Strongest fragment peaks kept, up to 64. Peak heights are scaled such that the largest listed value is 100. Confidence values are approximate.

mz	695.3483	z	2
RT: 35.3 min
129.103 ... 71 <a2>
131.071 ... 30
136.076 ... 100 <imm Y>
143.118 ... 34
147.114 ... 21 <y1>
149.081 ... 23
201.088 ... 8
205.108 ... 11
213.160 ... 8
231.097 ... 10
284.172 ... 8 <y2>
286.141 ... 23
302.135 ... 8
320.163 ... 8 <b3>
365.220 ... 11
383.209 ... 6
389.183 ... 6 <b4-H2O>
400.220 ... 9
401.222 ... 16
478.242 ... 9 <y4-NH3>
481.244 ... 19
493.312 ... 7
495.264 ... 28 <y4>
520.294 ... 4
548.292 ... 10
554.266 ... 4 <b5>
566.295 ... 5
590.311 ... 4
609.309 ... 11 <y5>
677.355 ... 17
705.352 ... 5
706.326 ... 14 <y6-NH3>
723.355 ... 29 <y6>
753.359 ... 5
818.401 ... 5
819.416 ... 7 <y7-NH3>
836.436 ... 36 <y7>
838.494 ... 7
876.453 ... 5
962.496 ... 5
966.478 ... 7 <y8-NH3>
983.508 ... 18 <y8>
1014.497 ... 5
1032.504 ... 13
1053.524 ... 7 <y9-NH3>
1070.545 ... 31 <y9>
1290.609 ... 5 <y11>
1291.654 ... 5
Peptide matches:
1. VGYSFINNPNHK [99%]
Mods: none; Theoretical neutral mass: 1388.6837 Da; Error: -1.2 ppm; Share of listed intensity explained: 57%; Backbone bonds with an ion: 9 of 11; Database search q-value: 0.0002; Species: Plasmodium falciparum

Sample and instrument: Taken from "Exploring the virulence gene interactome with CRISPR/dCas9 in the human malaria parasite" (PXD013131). Sample source (organism): Plasmodium falciparum 3D7. Sample details: strain: 3D7. Protease used: trypsin. Acquisition details: instrument Q Exactive HF-X, fragmentation HCD.